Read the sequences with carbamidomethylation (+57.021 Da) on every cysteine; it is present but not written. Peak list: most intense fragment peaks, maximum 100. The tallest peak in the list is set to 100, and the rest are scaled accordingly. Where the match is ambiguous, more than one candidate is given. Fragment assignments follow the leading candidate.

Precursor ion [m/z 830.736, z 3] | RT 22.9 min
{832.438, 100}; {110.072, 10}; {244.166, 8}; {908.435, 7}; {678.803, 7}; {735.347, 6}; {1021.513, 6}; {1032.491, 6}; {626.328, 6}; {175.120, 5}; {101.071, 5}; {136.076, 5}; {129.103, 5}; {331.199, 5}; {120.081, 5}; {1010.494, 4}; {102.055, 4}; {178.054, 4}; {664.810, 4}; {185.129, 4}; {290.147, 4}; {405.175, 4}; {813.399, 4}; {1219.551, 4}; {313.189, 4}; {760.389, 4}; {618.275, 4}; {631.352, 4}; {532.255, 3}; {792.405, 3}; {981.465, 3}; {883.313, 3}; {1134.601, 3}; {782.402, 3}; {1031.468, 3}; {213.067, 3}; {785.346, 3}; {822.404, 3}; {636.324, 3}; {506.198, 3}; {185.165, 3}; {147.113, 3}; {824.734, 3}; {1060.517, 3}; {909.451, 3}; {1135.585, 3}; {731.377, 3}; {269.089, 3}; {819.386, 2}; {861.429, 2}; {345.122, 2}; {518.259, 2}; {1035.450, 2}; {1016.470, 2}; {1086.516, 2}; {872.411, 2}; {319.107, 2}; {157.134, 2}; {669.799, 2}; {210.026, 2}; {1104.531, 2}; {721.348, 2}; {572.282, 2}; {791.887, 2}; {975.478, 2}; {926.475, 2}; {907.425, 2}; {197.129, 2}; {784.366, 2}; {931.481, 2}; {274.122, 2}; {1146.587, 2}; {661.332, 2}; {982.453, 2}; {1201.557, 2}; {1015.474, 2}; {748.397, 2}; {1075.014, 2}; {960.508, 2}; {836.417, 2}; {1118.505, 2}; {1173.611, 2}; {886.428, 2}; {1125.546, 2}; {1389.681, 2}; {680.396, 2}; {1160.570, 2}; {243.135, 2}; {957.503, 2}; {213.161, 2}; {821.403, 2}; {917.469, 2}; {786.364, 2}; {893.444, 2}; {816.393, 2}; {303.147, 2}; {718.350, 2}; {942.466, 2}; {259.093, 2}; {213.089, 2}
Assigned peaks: [(147.113, "y1 +K"), (244.166, "y2 +P"), (748.397, "y7"), (908.435, "y8 +C"), (1021.513, "y9 +I"), (1134.601, "y10 +L"), (636.324, "y11^2 +H"), (836.417, "y15^2"), (532.255, "b4"), (819.386, "b6 +WT"), (1031.468, "b8 +PD"), (1118.505, "b9 +S"), (1219.551, "b10 +T"), (678.803, "b11^2 +H"), (735.347, "b12^2 +L"), (791.887, "b13^2 +I"), (907.425, "b15^2 +CA"), (1016.470, "b17^2 +FA"), (129.103, "y1-H2O"), (731.377, "y7-NH3"), (303.147, "b2-NH3"), (669.799, "b11-H2O^2"), (824.734, "precursor-H2O^3"), (110.072, "imm(H)"), (120.081, "imm(F)"), (136.076, "imm(Y)")]
Likeliest peptide: YRPDWTPDSTHLICAFANTPK
Confidence: near certain
Formula: C112H164N30O33S | Calculated mass: 2489.1798 Da | Share of listed intensity explained: 25% | Bond coverage: 13 of 20 | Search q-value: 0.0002 | Observed mass: 2489.186 Da

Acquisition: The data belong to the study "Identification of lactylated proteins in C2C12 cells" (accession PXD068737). The analysed material came from Mus musculus. The sample: strain: C2C12; material: cells; treatment: lactate; dose: 50 mM; extract: anti-lactyl-lysine immunoprecipitation. Protein cleavage by trypsin. Instrument: Orbitrap Exploris 480; fragmentation: HCD.